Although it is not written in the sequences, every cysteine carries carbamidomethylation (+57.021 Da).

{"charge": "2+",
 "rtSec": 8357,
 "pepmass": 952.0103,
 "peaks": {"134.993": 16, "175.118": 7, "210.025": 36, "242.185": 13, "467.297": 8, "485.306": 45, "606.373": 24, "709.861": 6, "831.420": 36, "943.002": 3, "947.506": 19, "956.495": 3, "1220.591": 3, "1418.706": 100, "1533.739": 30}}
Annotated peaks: {"y1": 175.118, "y8": 947.506, "y11": 1220.591, "y13": 1418.706, "y13++": 709.861, "y14": 1533.739, "y15++": 831.420, "b2": 242.185, "b4": 485.306, "b9": 956.495, "b4-H2O": 467.297, "precursor-H2O++": 943.002}
Likeliest peptide: LKKDPTTGDGMLLQMVR
Conf.: highly likely
Calculated monoisotopic mass: 1902.0067 Da
Precursor error: -0.3 ppm
Intensity explained: 78%
Bonds covered: 6 of 16
Protein match: Coenzyme A biosynthesis bifunctional protein CoaBC (dfp, Q88C96)
Location: 289-305
Taxon: Pseudomonas putida

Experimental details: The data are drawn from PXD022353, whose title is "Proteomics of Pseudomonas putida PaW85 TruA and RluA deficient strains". The sample was sourced from Pseudomonas putida KT2440. Conditions of this sample: strain: PaW85 (KT2440 isogenic); material: whole cells; genotype: truA deletion; medium: M9 glucose + casamino acids; time: mid-log phase. Cleaved with trypsin. Tandem mass spectra were obtained on LTQ Orbitrap XL.